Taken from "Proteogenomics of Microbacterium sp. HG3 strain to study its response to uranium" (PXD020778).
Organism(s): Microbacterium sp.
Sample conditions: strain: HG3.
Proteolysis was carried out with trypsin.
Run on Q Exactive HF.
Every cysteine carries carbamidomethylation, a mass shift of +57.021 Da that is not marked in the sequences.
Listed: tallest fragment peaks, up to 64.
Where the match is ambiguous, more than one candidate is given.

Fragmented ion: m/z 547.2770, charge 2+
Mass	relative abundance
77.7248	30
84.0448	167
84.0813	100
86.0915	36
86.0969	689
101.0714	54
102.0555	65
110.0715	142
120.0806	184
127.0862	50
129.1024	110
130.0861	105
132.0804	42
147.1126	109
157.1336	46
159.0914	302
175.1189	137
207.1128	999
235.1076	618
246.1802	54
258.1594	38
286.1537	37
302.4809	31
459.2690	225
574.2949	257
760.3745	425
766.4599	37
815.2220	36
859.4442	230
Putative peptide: SFVWDNGIR
ID confidence: 0.99
PTMs: none; Calculated monoisotopic mass: 1092.5352 Da; Intensity explained: 77%; Backbone bonds with an ion: 5 of 8
What each peak is: a2 207.1128 | Imm-L/I 86.0969 | b2 235.1076 | y6 760.3745 | Imm-W 159.0914 | y5 574.2949 | y7 859.4442 | y4 459.2690 | Imm-F 120.0806 | y1 175.1189 | internal VW-CO 258.1594 | internal VW 286.1537